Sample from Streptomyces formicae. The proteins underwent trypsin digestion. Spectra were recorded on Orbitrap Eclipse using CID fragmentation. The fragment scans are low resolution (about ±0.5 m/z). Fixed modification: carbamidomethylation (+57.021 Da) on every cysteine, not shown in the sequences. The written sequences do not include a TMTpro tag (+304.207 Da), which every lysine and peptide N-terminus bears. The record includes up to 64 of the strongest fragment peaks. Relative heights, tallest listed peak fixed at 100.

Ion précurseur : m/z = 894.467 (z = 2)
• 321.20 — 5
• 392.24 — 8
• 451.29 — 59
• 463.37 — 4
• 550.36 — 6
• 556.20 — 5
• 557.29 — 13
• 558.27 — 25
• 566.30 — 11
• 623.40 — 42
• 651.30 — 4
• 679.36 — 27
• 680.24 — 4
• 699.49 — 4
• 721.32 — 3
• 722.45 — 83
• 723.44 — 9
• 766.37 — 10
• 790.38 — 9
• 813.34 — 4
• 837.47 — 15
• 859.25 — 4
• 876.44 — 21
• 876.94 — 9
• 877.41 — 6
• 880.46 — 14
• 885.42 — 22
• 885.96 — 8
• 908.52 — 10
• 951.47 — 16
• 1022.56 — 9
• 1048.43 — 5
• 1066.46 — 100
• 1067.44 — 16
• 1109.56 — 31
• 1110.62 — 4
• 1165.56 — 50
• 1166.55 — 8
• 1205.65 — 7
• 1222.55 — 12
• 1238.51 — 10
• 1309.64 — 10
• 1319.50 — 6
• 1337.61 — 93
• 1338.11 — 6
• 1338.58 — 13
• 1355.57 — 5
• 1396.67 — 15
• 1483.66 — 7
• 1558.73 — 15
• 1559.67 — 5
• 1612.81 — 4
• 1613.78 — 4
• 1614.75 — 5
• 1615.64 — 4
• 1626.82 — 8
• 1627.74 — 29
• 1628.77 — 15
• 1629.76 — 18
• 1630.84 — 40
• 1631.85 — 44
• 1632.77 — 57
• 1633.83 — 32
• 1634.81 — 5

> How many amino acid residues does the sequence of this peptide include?
12 residues.

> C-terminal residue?
K, lysine.

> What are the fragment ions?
{"y2": 566.30, "y3": 623.40, "y4": 722.45, "y5": 837.47, "y6": 908.52, "y7": 1022.56, "y8": 1109.56, "y9": 1238.51, "y10": 1309.64, "y11": 1396.67, "b1": 392.24, "b3": 550.36, "b4": 679.36, "b5": 766.37, "b6": 880.46, "b7": 951.47, "b8": 1066.46, "b9": 1165.56, "b10": 1222.55, "b11": 1337.61, "b8-18": 1048.43, "b10-17": 1205.65, "b11-18": 1319.50, "a4": 651.30, "y1 or a2": 451.29, "precursor-18^2": 885.42, "b4 isotope": 680.24, "y4 isotope": 723.44, "b8 isotope": 1067.44, "y8 isotope": 1110.62, "b9 isotope": 1166.55}

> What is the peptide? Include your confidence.
SSAESNADVGDK
Estimated probability: 99%

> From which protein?
NAD-glutamate dehydrogenase (J4032_31900, A0ABY3WY78), residues 1153 to 1164 (not unique: other genes encoding it, 1).